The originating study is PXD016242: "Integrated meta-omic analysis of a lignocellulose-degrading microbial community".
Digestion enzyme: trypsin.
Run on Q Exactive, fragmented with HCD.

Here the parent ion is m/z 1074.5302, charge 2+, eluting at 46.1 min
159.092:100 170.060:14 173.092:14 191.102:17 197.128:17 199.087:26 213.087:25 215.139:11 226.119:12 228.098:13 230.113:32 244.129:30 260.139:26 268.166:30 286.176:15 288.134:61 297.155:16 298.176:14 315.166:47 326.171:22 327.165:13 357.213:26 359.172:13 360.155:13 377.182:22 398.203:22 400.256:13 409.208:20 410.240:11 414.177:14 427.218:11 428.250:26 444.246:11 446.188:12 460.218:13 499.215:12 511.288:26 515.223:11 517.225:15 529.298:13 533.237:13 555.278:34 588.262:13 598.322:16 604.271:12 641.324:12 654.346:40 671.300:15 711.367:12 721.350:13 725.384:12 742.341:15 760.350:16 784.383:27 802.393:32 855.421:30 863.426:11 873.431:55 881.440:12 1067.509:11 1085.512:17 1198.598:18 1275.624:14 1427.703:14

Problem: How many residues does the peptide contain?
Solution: Residues: 22.

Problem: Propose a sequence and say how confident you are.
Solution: ITAAATSGEAPDITQVGSTWTA
Estimated confidence: 99%
Lower-ranked matches: none in contention

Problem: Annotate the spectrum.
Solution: immonium W = 159.092, int(TW) = 288.134, b10 = 873.431, int(TAAA) = 315.166, int(PDITQV) = 654.346, int(PDITQ) = 555.278, b9 = 802.393, int(TQ) = 230.113, int(TAA) = 244.129, b10-H2O = 855.421, b3-H2O = 268.166, b9-H2O = 784.383, b5 = 428.250, int(TW-CO) = 260.139, b4 = 357.213, b6-H2O = 511.288, int(PD) = 213.087, int(PDI) = 326.171, y3 = 377.182, b13 = 1198.598, b2-H2O = 197.128, b12 = 1085.512, y2 = 191.102, b7-H2O = 598.322, b3 = 286.176, y2-H2O = 173.092, b15 = 1427.703, y12 = 1275.624, y4-H2O = 460.218, y3-H2O = 359.172, a5 = 400.256, b6 = 529.298, y7 = 721.350, int(TAA-H2O) = 226.119, y6-H2O = 604.271, b5-H2O = 410.240, int(PDIT) = 427.218, b2 = 215.139, b12-H2O = 1067.509

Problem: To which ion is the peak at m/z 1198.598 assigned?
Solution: m/z 1198.598 = b13; the first 13 residues (ITAAATSGEAPDI), charge 1+.

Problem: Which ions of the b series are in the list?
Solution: b2, b3, b4, b5, b6, b9, b10, b12, b13 and b15.

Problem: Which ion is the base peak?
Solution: Identity of m/z 159.092: immonium W - the immonium ion of tryptophan.

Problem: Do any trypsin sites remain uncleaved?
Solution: Count: 0.